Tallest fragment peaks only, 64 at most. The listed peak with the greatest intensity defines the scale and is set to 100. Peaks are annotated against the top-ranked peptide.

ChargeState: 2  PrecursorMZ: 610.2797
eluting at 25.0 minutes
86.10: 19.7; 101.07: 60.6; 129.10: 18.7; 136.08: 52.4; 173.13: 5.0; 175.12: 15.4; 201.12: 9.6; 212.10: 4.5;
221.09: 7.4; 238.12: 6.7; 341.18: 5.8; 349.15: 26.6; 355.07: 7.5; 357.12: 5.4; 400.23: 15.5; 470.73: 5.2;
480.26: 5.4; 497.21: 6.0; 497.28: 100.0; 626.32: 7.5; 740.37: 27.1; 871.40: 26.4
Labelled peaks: y1 +R 175.12 | y4 +PGA 400.23 | y5 +P 497.28 | y6 +E 626.32 | y7 +N 740.37 | y8 +M 871.40 | b2 +YG 221.09 | b3 +Q 349.15 | y5-NH3 480.26 | immonium Q 101.07 | immonium Y 136.08
Best match: YGQMNEPPGAR
Probability: 99%
Formula: C51H78N16O17S | Calculated mass: 1218.5452 Da | Share of listed intensity explained: 79% | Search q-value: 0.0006 | Precursor neutral mass: 1218.545 Da | Cleavage: one end was not made by the enzyme | Order not shown by the fragments: Y1-G2, P8-A10

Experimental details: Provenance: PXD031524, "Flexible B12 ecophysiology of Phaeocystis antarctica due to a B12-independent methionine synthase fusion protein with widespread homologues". This sample is of Phaeocystis antarctica origin. Digestion: trypsin. MS instrument: Q Exactive.